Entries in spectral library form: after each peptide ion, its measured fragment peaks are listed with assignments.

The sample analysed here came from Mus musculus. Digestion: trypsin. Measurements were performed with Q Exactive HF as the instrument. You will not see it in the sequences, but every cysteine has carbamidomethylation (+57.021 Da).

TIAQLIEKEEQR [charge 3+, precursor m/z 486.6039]
102.0555 (36) (E immonium)
120.0809 (61)
129.1021 (115)
132.0811 (49)
136.0757 (130)
157.1335 (132)
159.0916 (129)
173.1286 (55)
175.1187 (140) (y(1))
181.0974 (56)
183.0760 (43)
185.1281 (51)
187.1441 (999) (a(2))
199.1803 (72)
200.0915 (116)
200.1030 (302)
201.1233 (168)
209.0919 (122)
215.1384 (229) (b(2))
216.1129 (66)
238.1187 (384)
238.1314 (48)
243.1340 (47)
244.1079 (169)
303.1766 (54) (y(2))
303.9474 (65)
313.1868 (169) (internal IAQ)
360.2355 (71)
420.2215 (41)
424.1970 (256)
429.2281 (60)
438.7310 (36)
452.1920 (63)
475.2622 (178)
494.7755 (54)
522.7899 (42) (y(8) 2+)
561.2625 (52) (y(4))
578.3070 (42) (b(10) 2+)
586.8120 (49) (y(9) 2+)
588.3459 (48)
614.8384 (44)
615.3554 (60)
622.3352 (409) (y(10) 2+)
633.3339 (40) (b(11)-H2O 2+)
672.3996 (51)
689.3539 (126) (y(5))
734.3804 (275)
746.4151 (169)
788.4203 (40)
818.3977 (255) (y(6))
931.4790 (122) (y(7))
1044.5643 (70) (y(8))
Estimated probability: 99%

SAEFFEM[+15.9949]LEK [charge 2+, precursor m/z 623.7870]
101.0714 (67)
102.0554 (189) (E immonium)
110.0717 (200)
120.0810 (999) (F immonium)
129.1023 (521) (y(1)-H2O)
130.0863 (167) (y(1)-NH3)
131.0816 (503) (a(2))
133.0433 (91)
136.0757 (272)
147.1129 (237) (y(1))
159.0764 (534) (b(2))
159.0916 (73)
173.0921 (77)
175.1191 (165)
177.1023 (487)
187.1075 (57)
187.1443 (266)
197.1280 (48)
200.1395 (173)
201.0874 (76)
201.1232 (243)
205.0977 (60)
214.5069 (275)
215.1392 (172)
228.1344 (63)
249.1237 (67)
277.1180 (53)
288.1187 (181) (b(3))
303.9484 (54)
353.1934 (49)
375.2050 (64)
375.2325 (52)
536.2761 (63) (y(4))
665.3166 (151) (y(5))
675.3318 (86)
748.3873 (80) (y(6)-CH4SO)
749.9182 (52)
758.4122 (55)
788.3758 (54)
812.3876 (89) (y(6))
827.9276 (53)
861.4095 (234)
895.4529 (76) (y(7)-CH4SO)
933.4952 (58)
959.4471 (186) (y(7))
995.4781 (57)
1032.5660 (191)
Estimated probability: 99%